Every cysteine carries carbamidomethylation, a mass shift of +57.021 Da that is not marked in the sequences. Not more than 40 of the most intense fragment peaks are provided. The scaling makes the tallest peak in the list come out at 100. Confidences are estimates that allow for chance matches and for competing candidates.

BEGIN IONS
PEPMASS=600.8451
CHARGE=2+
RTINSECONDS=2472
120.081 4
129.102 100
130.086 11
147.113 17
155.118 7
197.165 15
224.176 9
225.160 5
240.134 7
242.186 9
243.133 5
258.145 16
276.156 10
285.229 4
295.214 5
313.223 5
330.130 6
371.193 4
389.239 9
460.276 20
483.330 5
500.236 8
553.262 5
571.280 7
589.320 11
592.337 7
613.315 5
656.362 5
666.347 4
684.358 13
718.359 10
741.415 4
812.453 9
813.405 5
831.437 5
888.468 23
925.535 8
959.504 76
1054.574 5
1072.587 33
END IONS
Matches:
1. KLAGLEEALQ(+0.98)K [confident, 99%]
Modified residues: deamidation on Q10
Formula: C53H93N13O18
Intensity explained: 83%
Backbone bonds with an ion: 9 of 10
Protein's organism: Homo sapiens
Precursor neutral mass: 1199.676 Da
Identified fragments:
y1-H2O: 129.102
y1-NH3: 130.086
y1: 147.113
b2-H2O: 224.176
b2-NH3: 225.160
b2: 242.186
internal-LE: 243.133
y2-H2O: 258.145
y2: 276.156
a3: 285.229
b3-H2O: 295.214
b3: 313.223
internal-EEA: 330.130
internal-AGLE: 371.193
y3: 389.239
y4: 460.276
b5: 483.330
y5: 589.320
precursor-NH3 2+: 592.337
y6: 718.359
b7: 741.415
b8: 812.453
y8: 888.468
b9: 925.535
y9: 959.504
b10: 1054.574
y10: 1072.587

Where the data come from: The origin of the sample is Homo sapiens. Precursors were fragmented using HCD.